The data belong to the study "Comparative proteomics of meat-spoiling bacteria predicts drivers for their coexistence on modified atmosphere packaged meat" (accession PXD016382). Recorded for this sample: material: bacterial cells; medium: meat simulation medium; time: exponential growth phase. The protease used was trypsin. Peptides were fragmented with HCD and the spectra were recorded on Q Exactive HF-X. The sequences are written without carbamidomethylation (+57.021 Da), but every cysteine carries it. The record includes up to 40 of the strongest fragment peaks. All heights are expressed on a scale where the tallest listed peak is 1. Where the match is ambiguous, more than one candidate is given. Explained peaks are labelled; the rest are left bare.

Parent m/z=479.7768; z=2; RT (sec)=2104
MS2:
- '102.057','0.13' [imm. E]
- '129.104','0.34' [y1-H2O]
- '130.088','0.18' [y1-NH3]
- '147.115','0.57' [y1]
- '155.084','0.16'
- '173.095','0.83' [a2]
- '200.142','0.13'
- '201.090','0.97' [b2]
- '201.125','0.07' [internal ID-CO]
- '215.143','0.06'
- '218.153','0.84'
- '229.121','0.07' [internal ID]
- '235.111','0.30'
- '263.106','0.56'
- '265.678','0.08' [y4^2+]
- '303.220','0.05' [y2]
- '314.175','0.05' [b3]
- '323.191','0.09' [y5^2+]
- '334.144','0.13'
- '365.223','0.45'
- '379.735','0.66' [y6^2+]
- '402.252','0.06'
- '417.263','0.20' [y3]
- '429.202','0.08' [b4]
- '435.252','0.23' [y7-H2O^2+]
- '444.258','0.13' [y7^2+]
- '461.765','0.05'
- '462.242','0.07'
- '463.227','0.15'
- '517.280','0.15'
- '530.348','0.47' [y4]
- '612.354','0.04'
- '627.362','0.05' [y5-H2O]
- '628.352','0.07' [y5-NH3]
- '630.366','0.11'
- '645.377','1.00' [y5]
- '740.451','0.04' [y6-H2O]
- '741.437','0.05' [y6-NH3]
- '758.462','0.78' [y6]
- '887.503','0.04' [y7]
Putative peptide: AEIDINRK (near certain)
Mods: none
Calculated mass: 957.5243 Da
Error: +15.3 ppm
Share of listed intensity explained: 69%
Bond coverage: 7 of 7
Observed mass: 957.539 Da
Residues whose order the peaks leave open: none